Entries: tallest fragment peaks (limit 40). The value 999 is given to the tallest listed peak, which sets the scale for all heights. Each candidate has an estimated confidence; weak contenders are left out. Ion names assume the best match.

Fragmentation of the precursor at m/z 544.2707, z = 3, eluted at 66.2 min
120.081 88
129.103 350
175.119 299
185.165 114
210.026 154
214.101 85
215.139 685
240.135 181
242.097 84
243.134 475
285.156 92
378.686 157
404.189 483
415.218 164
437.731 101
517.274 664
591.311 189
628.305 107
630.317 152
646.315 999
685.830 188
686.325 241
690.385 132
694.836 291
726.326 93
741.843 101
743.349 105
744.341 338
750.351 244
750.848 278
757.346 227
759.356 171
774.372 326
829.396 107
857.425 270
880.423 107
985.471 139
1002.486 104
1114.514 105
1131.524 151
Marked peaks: y1 +R = 175.119, y3 +ND = 404.189, y4 +L = 517.274, y5 +E = 646.315, y6 +Q = 774.372, y8 +DL = 1002.486, y9 +E = 1131.524, y10^2 +K = 630.317, y11^2 +E = 694.836, y12^2 +Q(deam) = 759.356, b2 +LQ(deam) = 243.134, b6 = 744.341, b7 +L = 857.425, y5-18 = 628.305, y6-17 = 757.346, y6-18^2 = 378.686, y11-18^2 = 685.830, y11-17^2 = 686.325, y12-18^2 = 750.351, y12-17^2 = 750.848, b6-18 = 726.326, a2 = 215.139
Hits:
1. LQ(deam)EKEDLQELNDR (secure)
Mods: deamidation on Q2 | Precursor mass error: +3.5 ppm | Bonds covered: 11 of 12 | Protein: Prelamin-A/C (LMNA, P02545) | Protein's organism: Homo sapiens | Observed mass: 1629.790 Da | Order not fixed by the main ion series: N11-D12

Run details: Organism of origin: Homo sapiens. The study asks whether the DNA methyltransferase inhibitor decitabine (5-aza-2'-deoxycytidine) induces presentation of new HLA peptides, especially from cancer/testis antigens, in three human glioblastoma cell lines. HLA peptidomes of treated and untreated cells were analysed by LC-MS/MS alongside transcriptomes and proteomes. The sample: material: glioblastoma cell line cells. Frag. method: HCD.